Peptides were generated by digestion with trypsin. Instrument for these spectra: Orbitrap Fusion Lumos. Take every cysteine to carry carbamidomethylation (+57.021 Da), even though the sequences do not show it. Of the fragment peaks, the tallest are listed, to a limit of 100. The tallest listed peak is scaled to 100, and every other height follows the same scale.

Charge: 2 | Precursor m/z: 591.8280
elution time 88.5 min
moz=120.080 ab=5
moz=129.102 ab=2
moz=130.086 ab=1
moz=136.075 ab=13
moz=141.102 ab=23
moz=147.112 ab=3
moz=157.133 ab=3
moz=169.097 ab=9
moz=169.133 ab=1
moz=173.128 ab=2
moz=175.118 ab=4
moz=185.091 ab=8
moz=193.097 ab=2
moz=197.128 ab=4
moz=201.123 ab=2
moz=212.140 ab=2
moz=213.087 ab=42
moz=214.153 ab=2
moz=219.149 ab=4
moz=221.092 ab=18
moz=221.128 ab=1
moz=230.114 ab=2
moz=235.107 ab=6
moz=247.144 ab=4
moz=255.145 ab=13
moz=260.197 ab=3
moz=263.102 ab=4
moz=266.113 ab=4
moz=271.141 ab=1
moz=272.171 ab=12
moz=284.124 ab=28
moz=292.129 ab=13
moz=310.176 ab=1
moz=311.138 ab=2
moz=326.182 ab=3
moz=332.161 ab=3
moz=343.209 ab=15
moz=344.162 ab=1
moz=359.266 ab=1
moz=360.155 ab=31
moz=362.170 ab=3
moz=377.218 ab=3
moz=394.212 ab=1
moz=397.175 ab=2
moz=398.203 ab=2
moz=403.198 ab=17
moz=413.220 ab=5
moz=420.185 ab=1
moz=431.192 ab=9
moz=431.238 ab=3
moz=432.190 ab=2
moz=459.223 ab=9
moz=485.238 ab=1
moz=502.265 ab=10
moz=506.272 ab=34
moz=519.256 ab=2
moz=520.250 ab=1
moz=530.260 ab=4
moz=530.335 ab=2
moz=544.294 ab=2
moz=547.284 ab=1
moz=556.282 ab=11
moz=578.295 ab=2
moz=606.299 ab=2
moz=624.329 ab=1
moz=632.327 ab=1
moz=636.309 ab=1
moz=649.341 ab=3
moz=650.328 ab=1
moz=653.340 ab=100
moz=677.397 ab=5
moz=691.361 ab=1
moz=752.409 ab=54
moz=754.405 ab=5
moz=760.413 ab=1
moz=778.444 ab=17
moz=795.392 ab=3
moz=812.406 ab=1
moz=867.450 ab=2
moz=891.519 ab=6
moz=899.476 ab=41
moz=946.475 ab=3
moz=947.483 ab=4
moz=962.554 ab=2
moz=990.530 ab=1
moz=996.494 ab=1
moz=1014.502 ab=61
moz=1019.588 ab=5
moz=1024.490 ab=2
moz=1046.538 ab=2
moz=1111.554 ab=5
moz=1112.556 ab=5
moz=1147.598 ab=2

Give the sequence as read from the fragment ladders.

The 2+ precursor ion, m/z 591.8280, has neutral mass 1181.641 Da.

Take water plus a proton (19.018) as the start and read the y series from the C-terminus:
y1 147.112: +128.094 = K
y2 260.197: +113.085 = L/I
y3 359.266: +99.069 = V
y5 530.335: +171.069 = possibly G + N
y6 677.397: +147.062 = F
y7 778.444: +101.047 = T
y8 891.519: +113.075 = L/I
y9 962.554: +71.035 = A
y10 1019.588: +57.034 = G
Last y -> MH+ (whole peptide): 163.06 = Y

The b ions, taken from the N-terminus, build up from a proton (1.007):
b2 221.092: +220.085 = possibly G + Y
b3 292.129: +71.037 = A

These singly charged ions give only part of the sequence: YGALTF{171.069}VLK. L = Leu or Ile.

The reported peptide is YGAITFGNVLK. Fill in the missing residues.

The gap of 171.069 is GN, calculated 171.064.
The whole peptide comes to 1181.644 Da, against 1181.641 measured.

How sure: 99%
Ion assignments:
mz,ion
147.112,y1
260.197,y2
359.266,y3
530.335,y5
677.397,y6
778.444,y7
891.519,y8
962.554,y9
1019.588,y10
221.092,b2
292.129,b3
129.102,y1-H2O
130.086,y1-NH3
193.097,a2
271.141,internal GNV
420.185,internal TFGN
120.080,imm(F)
136.075,imm(Y)
Apparently also in the isolation window: APDFVFYAPR/2 at m/z 591.80, with b2 169.097, y1 175.118, y2 272.171, b3 284.124, y3 343.209, b4 431.192, y4 506.272, b5 530.260, y5 653.340, y6 752.409, y7 899.476, y8 1014.502, y9 1111.554